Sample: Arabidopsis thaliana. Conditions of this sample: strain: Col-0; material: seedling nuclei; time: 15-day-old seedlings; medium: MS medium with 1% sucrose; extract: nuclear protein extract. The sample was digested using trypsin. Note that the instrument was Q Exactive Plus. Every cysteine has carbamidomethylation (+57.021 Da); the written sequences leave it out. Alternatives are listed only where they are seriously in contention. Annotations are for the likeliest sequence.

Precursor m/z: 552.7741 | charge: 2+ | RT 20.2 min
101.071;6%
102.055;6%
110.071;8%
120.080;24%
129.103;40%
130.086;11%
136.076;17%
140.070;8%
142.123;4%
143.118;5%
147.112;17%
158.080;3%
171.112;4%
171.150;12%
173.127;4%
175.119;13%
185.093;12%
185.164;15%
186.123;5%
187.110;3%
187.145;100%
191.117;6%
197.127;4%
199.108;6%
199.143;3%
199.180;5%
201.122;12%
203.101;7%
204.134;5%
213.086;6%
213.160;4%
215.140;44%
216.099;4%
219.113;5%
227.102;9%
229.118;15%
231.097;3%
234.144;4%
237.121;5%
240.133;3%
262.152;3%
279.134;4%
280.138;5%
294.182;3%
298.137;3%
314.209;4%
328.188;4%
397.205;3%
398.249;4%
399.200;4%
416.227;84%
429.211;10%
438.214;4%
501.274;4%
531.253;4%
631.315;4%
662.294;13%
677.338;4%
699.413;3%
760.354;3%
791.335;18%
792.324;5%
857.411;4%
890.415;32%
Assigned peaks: y1 (175.119) | y2 (262.152) | y4 (416.227) | y5 (531.253) | y6 (662.294) | y7 (791.335) | y8 (890.415) | b2 (215.140) | b3 (314.209) | y4-17 (399.200) | b2-18 (197.127) | a2 (187.145) | int DP-28 (185.093) | int IV-28 (185.164) | int VE-28 (201.122) | int DP (213.086) | int IV (213.160) | int VE (229.118) | imm(E) (102.055)
Assignment: TIVEMDPGSR
Match confidence: almost certain
Formula: C45H77N13O17S
Matched intensity: 56%
Bond coverage: 7 of 9
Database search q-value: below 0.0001
Precursor neutral mass: 1103.534 Da